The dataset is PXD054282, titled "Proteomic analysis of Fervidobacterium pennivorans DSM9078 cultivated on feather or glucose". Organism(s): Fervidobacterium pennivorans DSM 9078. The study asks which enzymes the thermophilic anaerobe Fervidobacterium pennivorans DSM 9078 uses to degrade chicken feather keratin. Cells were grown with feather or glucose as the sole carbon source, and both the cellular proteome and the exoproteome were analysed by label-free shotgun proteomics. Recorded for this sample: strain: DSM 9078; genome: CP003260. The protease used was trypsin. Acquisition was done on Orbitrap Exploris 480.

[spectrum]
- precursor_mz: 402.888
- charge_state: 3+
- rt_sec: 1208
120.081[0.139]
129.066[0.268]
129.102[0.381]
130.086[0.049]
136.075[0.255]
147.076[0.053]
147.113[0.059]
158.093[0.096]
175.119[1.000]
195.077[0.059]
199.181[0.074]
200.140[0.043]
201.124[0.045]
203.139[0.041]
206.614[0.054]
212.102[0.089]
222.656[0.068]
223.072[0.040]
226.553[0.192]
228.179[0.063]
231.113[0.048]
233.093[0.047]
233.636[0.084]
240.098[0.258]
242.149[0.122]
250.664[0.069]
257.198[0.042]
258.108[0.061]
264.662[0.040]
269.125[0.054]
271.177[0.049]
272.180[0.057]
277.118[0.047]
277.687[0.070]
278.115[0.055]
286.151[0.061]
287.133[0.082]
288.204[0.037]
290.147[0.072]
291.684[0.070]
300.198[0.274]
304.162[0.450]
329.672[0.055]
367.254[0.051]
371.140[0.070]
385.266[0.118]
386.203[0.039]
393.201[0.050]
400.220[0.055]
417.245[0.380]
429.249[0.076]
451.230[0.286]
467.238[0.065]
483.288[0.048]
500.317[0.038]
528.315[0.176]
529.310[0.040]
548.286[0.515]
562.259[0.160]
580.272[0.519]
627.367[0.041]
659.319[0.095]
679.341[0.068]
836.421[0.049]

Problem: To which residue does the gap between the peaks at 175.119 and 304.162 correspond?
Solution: The difference is 129.043, which corresponds to glutamate (E), residue mass 129.043.

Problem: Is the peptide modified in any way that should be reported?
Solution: Nope.

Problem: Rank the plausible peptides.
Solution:
1) KKGDVVEFER [99%]

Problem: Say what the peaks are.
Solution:
  175.119 y1
  580.272 y4
  304.162 y2
  129.102 b2^2
  451.230 y3
  528.315 b5
  562.259 y4-H2O
  120.081 immonium F
  158.093 y1-NH3
  287.133 y2-NH3
  429.249 b4
  679.341 y5
  286.151 y2-H2O
  400.220 internal KGDV
  206.614 b4-NH3^2
  277.118 internal EF
  257.198 b2
  264.662 b5^2
  500.317 a5

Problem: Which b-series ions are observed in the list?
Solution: b2, b4 and b5.

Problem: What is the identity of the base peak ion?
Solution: The m/z 175.119 peak is y1, meaning the last residue (R), charge 1+.

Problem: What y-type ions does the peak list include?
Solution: y1, y2, y3, y4 and y5.

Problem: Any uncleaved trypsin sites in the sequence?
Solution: Cleavage did not occur after K1 and K2; the total is 2.